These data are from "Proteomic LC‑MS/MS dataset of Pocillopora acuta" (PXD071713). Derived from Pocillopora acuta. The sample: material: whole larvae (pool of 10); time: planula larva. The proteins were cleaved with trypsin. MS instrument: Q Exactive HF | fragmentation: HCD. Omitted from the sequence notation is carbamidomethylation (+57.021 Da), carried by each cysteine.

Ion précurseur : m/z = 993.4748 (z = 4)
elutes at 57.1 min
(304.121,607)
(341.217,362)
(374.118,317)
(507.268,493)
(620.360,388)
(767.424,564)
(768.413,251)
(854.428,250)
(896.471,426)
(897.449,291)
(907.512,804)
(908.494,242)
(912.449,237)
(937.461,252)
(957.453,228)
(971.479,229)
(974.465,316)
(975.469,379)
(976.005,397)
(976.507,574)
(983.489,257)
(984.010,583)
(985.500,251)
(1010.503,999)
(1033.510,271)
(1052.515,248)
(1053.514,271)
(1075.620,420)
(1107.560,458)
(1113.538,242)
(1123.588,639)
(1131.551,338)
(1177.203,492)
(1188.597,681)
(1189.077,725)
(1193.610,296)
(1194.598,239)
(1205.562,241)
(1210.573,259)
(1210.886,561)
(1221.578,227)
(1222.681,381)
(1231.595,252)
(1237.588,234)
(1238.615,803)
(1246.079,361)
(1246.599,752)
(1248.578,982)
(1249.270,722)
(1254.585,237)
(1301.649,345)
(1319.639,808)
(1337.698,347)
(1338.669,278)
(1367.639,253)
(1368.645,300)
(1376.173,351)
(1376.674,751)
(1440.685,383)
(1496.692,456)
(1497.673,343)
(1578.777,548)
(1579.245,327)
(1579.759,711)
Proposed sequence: VQLTDEEFQELFDYFDKDKGGQVDINEFINAFR as its M+1 isotope
Match confidence: probable, 85%
Not ruled out: something unlisted (outside chance, 15%)
Mods: none | Theoretical neutral mass: 3968.8745 Da | Share of listed intensity explained: 44% | Source protein: EF-hand domain-containing protein (pdam_00013250, A0A3M6TII7) | Precursor neutral mass: 3969.870 Da (M+1 peak)
Assigned peaks:
  341.217 b3
  374.118 int DEE
  507.268 y4
  620.360 y5
  767.424 y6
  854.428 y15 2+
  896.471 y7
  976.005 y17 2+
  976.507 y17 2+ M+1
  1010.503 y8
  1033.510 y18 2+
  1052.515 y26 3+
  1123.588 y9
  1188.597 y20 2+
  1210.573 y30 3+
  1221.578 y10-NH3
  1237.588 y21-NH3 2+
  1238.615 y10
  1246.079 y21 2+
  1319.639 y22 2+
  1337.698 y11
  1367.639 y23-NH3 2+
  1376.173 y23 2+
  1376.674 y23 2+ M+1
  1440.685 y24 2+
  1579.759 y14